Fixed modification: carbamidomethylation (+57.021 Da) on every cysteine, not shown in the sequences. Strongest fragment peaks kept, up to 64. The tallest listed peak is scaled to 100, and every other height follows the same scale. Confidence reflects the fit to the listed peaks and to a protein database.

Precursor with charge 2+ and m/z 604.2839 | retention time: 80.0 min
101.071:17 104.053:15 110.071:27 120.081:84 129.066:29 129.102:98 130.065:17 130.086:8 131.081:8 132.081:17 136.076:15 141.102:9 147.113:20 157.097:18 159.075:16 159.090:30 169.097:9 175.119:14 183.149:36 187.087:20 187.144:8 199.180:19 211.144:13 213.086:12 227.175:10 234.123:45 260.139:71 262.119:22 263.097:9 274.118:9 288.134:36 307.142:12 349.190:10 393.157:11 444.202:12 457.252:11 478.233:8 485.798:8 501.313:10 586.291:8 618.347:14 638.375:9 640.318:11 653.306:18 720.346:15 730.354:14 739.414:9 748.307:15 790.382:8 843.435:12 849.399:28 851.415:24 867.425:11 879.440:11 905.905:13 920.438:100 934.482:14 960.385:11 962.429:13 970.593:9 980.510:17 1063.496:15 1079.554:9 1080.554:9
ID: TWAEEIEMAK
Match confidence: high
Mods: none | Cleavages seen: 5 of 9 | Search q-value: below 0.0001 | Observed mass: 1206.553 Da
Peak labels: 104.053 imm. M | 129.102 y1-H2O | 130.086 y1-NH3 | 147.113 y1 | 159.090 imm. W | 260.139 a2 | 288.134 b2 | 349.190 y3 | 478.233 y4 | 849.399 y7 | 920.438 y8
Likely co-fragmented peptide: NFMPLPDFGGHHPDPNPVHCK/4 at m/z 604.03, with 262.119 b2 | 307.142 y2 | 393.157 b3 | 444.202 y3 | 851.415 y7 | 1063.496 y9

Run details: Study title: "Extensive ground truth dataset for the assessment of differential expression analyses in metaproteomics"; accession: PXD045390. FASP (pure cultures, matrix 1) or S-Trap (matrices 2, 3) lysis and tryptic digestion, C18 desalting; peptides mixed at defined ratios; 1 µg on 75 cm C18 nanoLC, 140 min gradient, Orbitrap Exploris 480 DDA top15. The protein sample was treated with trypsin for digestion. Mass spectrometer: Orbitrap Exploris 480. Fragmentation method: HCD.